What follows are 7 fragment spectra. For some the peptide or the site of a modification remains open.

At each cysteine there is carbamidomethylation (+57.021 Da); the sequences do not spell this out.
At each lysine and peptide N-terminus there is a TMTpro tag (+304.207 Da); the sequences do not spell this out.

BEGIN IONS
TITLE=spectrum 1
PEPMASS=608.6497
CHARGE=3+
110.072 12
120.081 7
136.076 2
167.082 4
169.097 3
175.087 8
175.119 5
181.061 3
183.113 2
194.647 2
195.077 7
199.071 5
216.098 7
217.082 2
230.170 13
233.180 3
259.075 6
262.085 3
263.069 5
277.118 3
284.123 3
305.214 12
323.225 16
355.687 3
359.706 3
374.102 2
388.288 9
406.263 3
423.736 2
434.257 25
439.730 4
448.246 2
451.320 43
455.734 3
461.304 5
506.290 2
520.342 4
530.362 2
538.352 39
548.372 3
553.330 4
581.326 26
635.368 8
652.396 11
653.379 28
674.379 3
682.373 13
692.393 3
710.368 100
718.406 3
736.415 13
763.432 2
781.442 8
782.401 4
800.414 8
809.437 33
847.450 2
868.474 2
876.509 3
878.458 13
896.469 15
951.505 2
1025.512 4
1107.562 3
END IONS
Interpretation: EFEVSQM(ox)N(deam)SK
P(correct): 75%
Other contenders: EFEVSQ(deam)M(ox)NSK 25%
Localization is not certain.
From protein: Myosin heavy chain, cardiac muscle isoform isoform X3 (LOC103050634, A0A9F2QWV4)
Fragment matches for the first candidate: 120.081 immonium F, 216.098 SQ internal, 263.069 M(ox)N(deam) internal, 277.118 FE internal, 305.214 cleaved tag, 406.263 a1, 434.257 b1, 451.320 y1, 455.734 y5-H2O++, 520.342 y2-H2O, 538.352 y2, 553.330 a2, 581.326 b2, 635.368 y3-H2O, 653.379 y3, 682.373 a3, 710.368 b3, 736.415 y4-CH4SO, 781.442 a4, 782.401 y4-H2O, 800.414 y4, 809.437 b4, 868.474 a5, 878.458 b5-H2O, 896.469 b5, 951.505 y6-CH4SO, 1107.562 b7-CH4SO

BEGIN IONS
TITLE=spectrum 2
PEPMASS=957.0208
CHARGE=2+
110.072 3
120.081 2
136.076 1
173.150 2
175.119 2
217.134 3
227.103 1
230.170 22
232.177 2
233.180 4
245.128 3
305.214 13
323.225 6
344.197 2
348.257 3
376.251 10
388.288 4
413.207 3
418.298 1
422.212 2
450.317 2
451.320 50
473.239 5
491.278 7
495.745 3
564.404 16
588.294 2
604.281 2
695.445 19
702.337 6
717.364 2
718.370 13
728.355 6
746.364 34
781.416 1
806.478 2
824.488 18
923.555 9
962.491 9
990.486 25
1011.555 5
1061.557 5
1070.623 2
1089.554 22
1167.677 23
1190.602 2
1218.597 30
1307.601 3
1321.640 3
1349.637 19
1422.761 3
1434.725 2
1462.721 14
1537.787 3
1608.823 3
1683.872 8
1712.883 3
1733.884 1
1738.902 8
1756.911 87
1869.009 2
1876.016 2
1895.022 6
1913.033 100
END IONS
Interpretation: ADD(-h2o)GTPFVEMIK
P(correct): 80%
Other contenders: ADDGT(-h2o)PFVEMIK 10%
Localization is not certain.
From protein: Fructose-bisphosphate aldolase (ALDOC, A0A9F2RCU9)
Fragment matches for the first candidate: 120.081 immonium F, 217.134 PF-CO internal, 245.128 PF internal, 305.214 cleaved tag, 344.197 PFV internal, 348.257 a1, 376.251 b1, 451.320 y1, 473.239 PFVE internal, 491.278 b2, 564.404 y2, 588.294 b3, 604.281 PFVEM internal, 695.445 y3, 717.364 PFVEMI internal, 718.370 a5, 728.355 b5-H2O, 746.364 b5, 806.478 y4-H2O, 824.488 y4, 923.555 y5, 962.491 a7, 990.486 b7, 1061.557 a8, 1070.623 y6, 1089.554 b8, 1167.677 y7, 1190.602 a9, 1218.597 b9, 1321.640 a10, 1349.637 b10, 1422.761 y10, 1434.725 a11, 1462.721 b11, 1537.787 y11, 1913.033 p

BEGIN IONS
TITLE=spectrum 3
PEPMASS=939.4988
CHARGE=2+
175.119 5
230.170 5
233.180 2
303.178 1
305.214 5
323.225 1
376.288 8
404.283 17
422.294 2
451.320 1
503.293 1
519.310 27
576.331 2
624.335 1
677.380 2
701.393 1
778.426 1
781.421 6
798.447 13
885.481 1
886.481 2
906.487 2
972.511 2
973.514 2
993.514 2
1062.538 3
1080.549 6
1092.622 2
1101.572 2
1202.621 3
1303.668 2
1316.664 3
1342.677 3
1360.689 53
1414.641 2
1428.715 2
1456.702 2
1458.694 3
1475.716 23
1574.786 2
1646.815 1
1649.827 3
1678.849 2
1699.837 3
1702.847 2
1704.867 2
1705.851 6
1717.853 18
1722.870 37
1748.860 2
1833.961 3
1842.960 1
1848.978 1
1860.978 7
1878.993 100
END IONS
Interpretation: VN(deam)GTTQSSPPTSLQR
P(correct): 99%
Modifications: deamidation on N2
Formula: C72[13C]7H133N21[15N]2O29
Bonds covered: 12 of 14
From protein: Dystrophin isoform X1 (LOC103059503, A0A9F2WC57)
Fragment matches: 175.119 y1, 303.178 y2, 305.214 cleaved tag, 376.288 a1, 404.283 b1, 503.293 y4, 519.310 b2, 576.331 b3, 624.335 PPTSLQ internal, 677.380 b4, 701.393 y6, 778.426 b5, 781.421 y7-NH3, 798.447 y7, 885.481 y8, 906.487 b6, 972.511 y9, 993.514 b7, 1062.538 b8-H2O, 1080.549 b8, 1456.702 y14-H2O

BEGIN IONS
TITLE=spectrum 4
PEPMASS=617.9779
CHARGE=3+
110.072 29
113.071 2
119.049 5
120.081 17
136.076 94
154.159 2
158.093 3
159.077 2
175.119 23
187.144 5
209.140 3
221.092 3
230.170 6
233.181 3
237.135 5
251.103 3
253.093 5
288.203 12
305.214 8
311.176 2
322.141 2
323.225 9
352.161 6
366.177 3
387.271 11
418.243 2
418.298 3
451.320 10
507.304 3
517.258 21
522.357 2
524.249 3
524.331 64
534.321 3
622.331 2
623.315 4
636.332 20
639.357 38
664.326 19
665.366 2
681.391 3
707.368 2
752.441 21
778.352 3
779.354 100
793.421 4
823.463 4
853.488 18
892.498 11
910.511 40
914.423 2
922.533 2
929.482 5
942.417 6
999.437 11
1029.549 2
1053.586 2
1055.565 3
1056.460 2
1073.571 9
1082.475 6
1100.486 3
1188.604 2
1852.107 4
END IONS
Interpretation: DD(-h2o)FDYGTIDHVIR
P(correct): 45%
Other contenders: D(-h2o)DFDYGTIDHVIR 45%
Localization is not certain.
From protein: NAD(P) transhydrogenase, mitochondrial (LOC103052898, A0A9F2NHG5)
Fragment matches for the first candidate: 110.072 immonium H, 120.081 immonium F, 136.076 immonium Y, 158.093 y1-NH3, 159.077 GT internal, 175.119 y1, 209.140 HV-CO internal, 221.092 YG internal, 237.135 HV internal, 253.093 DH internal, 288.203 y2, 305.214 cleaved tag, 311.176 y5-H2O++, 322.141 YGT internal, 352.161 DHV internal, 366.177 IDH internal, 387.271 y3, 418.243 y7-H2O++, 507.304 y4-NH3, 517.258 b2, 524.331 y4, 622.331 y5-NH3, 636.332 a3, 639.357 y5, 664.326 b3, 752.441 y6, 779.354 b4, 853.488 y7, 892.498 y8-H2O, 910.511 y8, 914.423 a5, 942.417 b5, 999.437 b6, 1055.565 y9-H2O, 1073.571 y9, 1082.475 b7-H2O, 1100.486 b7, 1188.604 y10

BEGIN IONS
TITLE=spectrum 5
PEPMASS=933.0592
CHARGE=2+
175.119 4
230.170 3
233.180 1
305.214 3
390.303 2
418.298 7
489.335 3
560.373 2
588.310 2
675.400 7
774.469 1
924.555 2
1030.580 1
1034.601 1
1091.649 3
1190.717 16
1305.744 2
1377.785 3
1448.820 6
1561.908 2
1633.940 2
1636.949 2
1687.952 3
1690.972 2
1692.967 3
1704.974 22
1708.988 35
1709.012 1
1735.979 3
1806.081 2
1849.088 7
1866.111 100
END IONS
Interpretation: unknown

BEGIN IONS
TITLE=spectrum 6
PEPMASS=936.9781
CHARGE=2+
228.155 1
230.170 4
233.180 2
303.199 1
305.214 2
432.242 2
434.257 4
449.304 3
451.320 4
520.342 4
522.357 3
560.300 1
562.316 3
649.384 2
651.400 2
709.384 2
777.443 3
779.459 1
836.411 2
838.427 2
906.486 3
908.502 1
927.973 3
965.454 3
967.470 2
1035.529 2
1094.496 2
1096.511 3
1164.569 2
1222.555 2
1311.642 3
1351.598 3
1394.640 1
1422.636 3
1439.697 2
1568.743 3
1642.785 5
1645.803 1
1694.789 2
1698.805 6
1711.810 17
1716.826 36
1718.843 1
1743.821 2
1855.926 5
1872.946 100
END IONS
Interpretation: EQYE(-h2o)EEQEAK
P(correct): 75%
Other contenders: EQYEE(-h2o)EQEAK 15%
Localization is not certain.
Fragment matches for the first candidate: 305.214 cleaved tag, 434.257 b1, 451.320 y1, 522.357 y2, 562.316 b2, 651.400 y3, 779.459 y4, 836.411 b4, 908.502 y5, 927.973 p-H2O++, 965.454 b5, 1094.496 b6, 1222.555 b7, 1311.642 y8, 1351.598 b8, 1394.640 a9, 1422.636 b9, 1439.697 y9, 1872.946 p

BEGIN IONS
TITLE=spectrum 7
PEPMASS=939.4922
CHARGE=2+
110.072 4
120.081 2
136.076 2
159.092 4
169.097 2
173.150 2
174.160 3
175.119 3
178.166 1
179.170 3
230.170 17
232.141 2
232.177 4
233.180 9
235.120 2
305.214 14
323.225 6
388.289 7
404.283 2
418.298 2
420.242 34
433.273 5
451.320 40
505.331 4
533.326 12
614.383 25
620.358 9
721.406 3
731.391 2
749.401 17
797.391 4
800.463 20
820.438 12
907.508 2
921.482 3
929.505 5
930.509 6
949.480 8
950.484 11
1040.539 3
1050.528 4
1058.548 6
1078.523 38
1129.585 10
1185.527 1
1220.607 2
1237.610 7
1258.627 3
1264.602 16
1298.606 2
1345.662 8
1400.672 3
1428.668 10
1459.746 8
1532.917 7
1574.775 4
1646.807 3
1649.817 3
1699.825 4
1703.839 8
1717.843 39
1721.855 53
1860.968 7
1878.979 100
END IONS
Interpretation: N(deam)ISEAEEWYK
P(correct): 99%
Modifications: deamidation on N1
Formula: C73[13C]14H130N14[15N]4O27
Bonds covered: 9 of 9
From protein: Desmin (DES, A0A9F2KTA2)
Fragment matches: 136.076 immonium Y, 159.092 immonium W, 305.214 cleaved tag, 420.242 b1, 451.320 y1, 505.331 a2, 533.326 b2, 614.383 y2, 620.358 b3, 721.406 a4, 731.391 b4-H2O, 749.401 b4, 800.463 y3, 820.438 b5, 921.482 a6, 929.505 y4, 930.509 y4 M+1, 949.480 b6, 1040.539 y5-H2O, 1050.528 a7, 1058.548 y5, 1078.523 b7, 1129.585 y6, 1258.627 y7, 1264.602 b8, 1345.662 y8

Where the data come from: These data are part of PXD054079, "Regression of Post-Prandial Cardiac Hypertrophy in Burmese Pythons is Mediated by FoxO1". Organism(s): Python bivittatus. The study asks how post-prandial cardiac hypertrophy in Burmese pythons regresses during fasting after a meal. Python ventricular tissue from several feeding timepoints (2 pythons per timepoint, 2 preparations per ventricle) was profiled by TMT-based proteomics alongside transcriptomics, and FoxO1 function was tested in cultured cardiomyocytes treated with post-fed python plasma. Enzyme: trypsin. Instrument: Q Exactive HF-X. Fragment m/z values are singly charged equivalents where a charge could be assigned, and as recorded otherwise.